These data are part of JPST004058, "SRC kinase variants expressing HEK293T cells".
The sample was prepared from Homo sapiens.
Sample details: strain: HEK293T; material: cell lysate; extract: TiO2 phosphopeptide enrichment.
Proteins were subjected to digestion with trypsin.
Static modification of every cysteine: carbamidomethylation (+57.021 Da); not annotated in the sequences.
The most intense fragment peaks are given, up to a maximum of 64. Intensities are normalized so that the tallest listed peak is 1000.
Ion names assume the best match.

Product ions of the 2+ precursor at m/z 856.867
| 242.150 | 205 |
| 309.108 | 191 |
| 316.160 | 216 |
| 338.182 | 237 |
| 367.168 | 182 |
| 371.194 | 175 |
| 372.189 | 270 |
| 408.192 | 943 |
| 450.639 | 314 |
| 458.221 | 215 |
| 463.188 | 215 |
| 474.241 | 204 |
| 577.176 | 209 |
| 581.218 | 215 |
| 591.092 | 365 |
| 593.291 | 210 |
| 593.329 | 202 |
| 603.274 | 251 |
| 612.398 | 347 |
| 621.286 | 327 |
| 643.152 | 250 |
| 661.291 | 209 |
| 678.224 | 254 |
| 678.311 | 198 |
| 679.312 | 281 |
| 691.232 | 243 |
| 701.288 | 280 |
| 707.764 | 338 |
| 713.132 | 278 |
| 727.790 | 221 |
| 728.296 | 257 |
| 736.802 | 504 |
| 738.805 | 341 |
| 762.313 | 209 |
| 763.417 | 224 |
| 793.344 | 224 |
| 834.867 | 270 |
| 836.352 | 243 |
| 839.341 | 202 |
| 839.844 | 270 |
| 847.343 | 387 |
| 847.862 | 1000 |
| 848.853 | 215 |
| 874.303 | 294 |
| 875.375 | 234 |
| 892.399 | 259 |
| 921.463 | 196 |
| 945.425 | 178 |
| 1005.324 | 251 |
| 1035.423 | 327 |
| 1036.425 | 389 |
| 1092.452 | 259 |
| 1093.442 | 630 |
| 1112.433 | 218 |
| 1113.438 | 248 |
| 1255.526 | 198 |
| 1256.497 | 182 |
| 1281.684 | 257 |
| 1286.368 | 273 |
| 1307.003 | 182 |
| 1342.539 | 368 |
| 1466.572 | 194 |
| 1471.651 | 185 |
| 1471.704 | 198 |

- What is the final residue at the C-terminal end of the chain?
  Lysine (K)

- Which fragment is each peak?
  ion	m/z
b(2)	242.150
b(3)	371.194
y(3)	408.192
b(4)	458.221
a(5)	593.291
b(5)-H2O	603.274
b(5)	621.286
b(6)-NH3	661.291
b(6)	678.311
y(12)-NH3++	727.790
y(12)-NH3++ 13C	728.296
b(7)	793.344
prec-H2O++	847.862
b(8)-NH3	875.375
b(8)	892.399
y(8)	1035.423
y(8) 13C	1036.425
y(9)	1092.452
y(10)	1255.526
y(11)	1342.539

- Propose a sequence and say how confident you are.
  IQESYGDVY[+79.9663]GICTK
Posterior probability: 99%
Close rivals: n/a

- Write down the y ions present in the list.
  y3, y8, y9, y10 and y11.

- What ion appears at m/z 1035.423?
  For m/z 1035.423, the assignment is y(8): the last 8 residues (DVYGICTK), charge 1+.

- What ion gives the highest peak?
  The signal at m/z 847.862 corresponds to prec-H2O++, namely the whole peptide after loss of water.

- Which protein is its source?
  Plasma membrane calcium-transporting ATPase 1 (ATP2B1, P20020), residues 49 to 62.